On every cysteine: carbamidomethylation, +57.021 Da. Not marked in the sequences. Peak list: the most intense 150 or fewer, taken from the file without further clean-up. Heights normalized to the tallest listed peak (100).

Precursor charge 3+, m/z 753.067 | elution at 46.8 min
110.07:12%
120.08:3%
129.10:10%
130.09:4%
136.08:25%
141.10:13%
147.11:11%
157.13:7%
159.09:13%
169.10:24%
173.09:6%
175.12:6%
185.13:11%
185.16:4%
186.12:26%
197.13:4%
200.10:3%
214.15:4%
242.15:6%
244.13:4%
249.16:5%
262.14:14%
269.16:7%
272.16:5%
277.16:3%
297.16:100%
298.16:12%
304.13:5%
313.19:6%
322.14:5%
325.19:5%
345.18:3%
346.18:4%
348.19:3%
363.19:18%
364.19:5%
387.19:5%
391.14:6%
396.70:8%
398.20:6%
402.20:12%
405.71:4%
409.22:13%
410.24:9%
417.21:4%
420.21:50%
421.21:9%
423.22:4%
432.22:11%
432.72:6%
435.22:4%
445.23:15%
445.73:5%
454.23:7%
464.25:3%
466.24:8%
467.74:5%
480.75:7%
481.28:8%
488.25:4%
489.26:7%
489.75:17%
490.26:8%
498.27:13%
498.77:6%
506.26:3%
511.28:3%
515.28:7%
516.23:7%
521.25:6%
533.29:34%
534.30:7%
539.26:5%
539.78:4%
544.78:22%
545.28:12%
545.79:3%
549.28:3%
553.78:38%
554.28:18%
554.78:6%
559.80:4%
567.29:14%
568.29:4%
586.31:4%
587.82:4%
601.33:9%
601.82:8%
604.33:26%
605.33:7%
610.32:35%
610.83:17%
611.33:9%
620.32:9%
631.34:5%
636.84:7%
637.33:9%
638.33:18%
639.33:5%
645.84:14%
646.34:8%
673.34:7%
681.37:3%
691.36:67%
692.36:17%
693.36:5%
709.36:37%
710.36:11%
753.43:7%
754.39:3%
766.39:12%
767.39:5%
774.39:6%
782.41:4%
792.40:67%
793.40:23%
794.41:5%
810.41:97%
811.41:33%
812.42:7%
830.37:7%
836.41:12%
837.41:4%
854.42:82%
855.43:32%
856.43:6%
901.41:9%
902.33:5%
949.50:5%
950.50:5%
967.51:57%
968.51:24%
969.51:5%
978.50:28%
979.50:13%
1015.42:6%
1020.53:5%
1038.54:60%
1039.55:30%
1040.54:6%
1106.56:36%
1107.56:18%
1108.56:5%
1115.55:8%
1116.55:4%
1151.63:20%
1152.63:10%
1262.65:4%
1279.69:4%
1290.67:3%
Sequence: TAVHGTAATPAQLALYSALGTDK
How sure: 99%
PTMs: none; Calculated mass: 2256.1750 Da; Share of listed intensity explained: 86%; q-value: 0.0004; Stretches of unproven order: T1-A2
Fragment assignments:
  110.07 imm(H)
  129.10 y1-H2O
  130.09 y1-NH3
  136.08 imm(Y)
  141.10 internal PA-CO
  147.11 y1
  157.13 internal LA-CO
  169.10 internal PA
  173.09 b2
  185.13 internal LA
  200.10 internal AQ
  214.15 internal QL-CO
  242.15 internal QL
  244.13 y2-H2O
  249.16 internal LY-CO
  262.14 y2
  272.16 b3
  277.16 internal LY
  297.16 internal PAQ
  298.16 internal PAQ isotope
  304.13 internal YSA-H2O
  313.19 internal AQL
  322.14 internal YSA
  345.18 y3-H2O
  346.18 b8-H2O^2
  348.19 internal ALY
  363.19 y3
  364.19 internal LYS
  387.19 internal LGTD
  396.70 b9-H2O^2
  398.20 internal TPAQ
  402.20 y4-H2O
  405.71 b9^2
  409.22 b4
  410.24 internal PAQL
  420.21 y4
  421.21 y4 isotope
  435.22 internal ALYS
  445.23 b10-H2O^2
  445.73 b10-H2O^2 isotope
  454.23 b10^2
  466.24 b5
  480.75 b11-H2O^2
  481.28 internal PAQLA
  489.75 b11^2
  490.26 b11^2 isotope
  515.28 y5-H2O
  533.29 y5
  534.30 y5 isotope
  544.78 b12-H2O^2
  545.28 b12-H2O^2 isotope
  549.28 b6-H2O
  553.78 b12^2
  554.28 b12^2 isotope
  554.78 b12^2 2nd isotope
  567.29 b6
  568.29 b6 isotope
  586.31 y6-H2O
  604.33 y6
  605.33 y6 isotope
  610.32 b13^2
  610.83 b13^2 isotope
  611.33 b13^2 2nd isotope
  620.32 b7-H2O
  631.34 y12-H2O^2
  636.84 b14-H2O^2
  637.33 b14-NH3^2
  638.33 b7
  639.33 b7 isotope
  645.84 b14^2
  646.34 b14^2 isotope
  673.34 y7-H2O
  681.37 a8
  691.36 y7
  692.36 y7 isotope
  709.36 b8
  710.36 b8 isotope
  782.41 a9
  792.40 b9-H2O
  793.40 b9-H2O isotope
  794.41 b9-H2O 2nd isotope
  810.41 b9
  811.41 b9 isotope
  812.42 b9 2nd isotope
  836.41 y8-H2O
  837.41 y8-H2O isotope
  854.42 y8
  855.43 y8 isotope
  856.43 y8 2nd isotope
  949.50 y9-H2O
  950.50 a11
  967.51 y9
  968.51 y9 isotope
  969.51 y9 2nd isotope
  978.50 b11
  979.50 b11 isotope
  1020.53 y10-H2O
  1038.54 y10
  1039.55 y10 isotope
  1040.54 y10 2nd isotope
  1106.56 b12
  1107.56 b12 isotope
  1108.56 b12 2nd isotope
  1151.63 y11
  1152.63 y11 isotope
  1279.69 y12

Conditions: The peptides result from digestion with trypsin. Mass spectrometer Q Exactive, fragmentation HCD.